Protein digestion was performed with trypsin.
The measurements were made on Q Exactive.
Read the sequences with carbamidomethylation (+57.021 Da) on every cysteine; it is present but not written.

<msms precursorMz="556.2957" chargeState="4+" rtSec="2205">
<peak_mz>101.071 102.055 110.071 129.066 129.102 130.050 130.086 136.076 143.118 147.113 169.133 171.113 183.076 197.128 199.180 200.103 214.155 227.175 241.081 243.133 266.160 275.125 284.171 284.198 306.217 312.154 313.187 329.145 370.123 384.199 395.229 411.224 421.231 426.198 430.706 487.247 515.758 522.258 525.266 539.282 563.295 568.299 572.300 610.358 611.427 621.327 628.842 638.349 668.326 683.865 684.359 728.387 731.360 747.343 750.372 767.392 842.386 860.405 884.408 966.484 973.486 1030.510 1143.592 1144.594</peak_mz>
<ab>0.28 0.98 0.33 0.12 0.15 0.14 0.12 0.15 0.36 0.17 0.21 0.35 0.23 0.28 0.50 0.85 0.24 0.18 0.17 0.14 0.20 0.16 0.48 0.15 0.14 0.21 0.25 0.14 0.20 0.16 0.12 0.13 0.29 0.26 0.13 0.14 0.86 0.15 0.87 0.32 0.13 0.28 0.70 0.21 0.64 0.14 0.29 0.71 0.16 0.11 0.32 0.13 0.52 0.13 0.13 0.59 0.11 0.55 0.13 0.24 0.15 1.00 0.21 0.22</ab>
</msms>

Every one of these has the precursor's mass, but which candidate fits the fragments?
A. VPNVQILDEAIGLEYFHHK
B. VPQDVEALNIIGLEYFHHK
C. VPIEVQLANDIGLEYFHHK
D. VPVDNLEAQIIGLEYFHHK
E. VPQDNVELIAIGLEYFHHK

Pick D, VPVDNLEAQIIGLEYFHHK. Matched ions (b and y): 14 for A, 18 for B, 14 for C, 21 for D and 14 for E.

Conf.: fairly high
Interpreted peaks: 1030.510 (y8), 102.055 (imm. E), 525.266 (b5), 515.758 (y8^2), 200.103 (internal-AQ), 638.349 (b6), 572.300 (y9^2), 767.392 (b7), 860.405 (y6), 731.360 (y5), 199.180 (internal-II-CO), 284.171 (y2), 143.118 (internal-IG-CO), 171.113 (internal-IG), 110.071 (imm. H), 684.359 (y11-NH3^2), 539.282 (internal-PVDNL), 628.842 (y10^2), 421.231 (y3), 197.128 (b2), 101.071 (imm. Q), 568.299 (y4), 426.198 (internal-PVDN), 313.187 (internal-AQI), 966.484 (b9), 1144.594 (y9 iso1), 1143.592 (y9), 312.154 (internal-PVD), 610.358 (a6), 169.133 (a2), 266.160 (y2-H2O), 227.175 (internal-II), 147.113 (y1), 668.326 (internal-PVDNLE), 275.125 (internal-HH), 973.486 (y7), 136.076 (imm. Y), 129.102 (y1-H2O), 284.198 (internal-IIG), 487.247 (y7^2), 243.133 (internal-LE), 621.327 (b6-NH3), 329.145 (internal-VDN), 430.706 (y6^2), 728.387 (y12^2), 563.295 (y9-H2O^2), 750.372 (b7-NH3), 411.224 (b4), 130.086 (y1-NH3), 683.865 (y11-H2O^2), 842.386 (y6-H2O)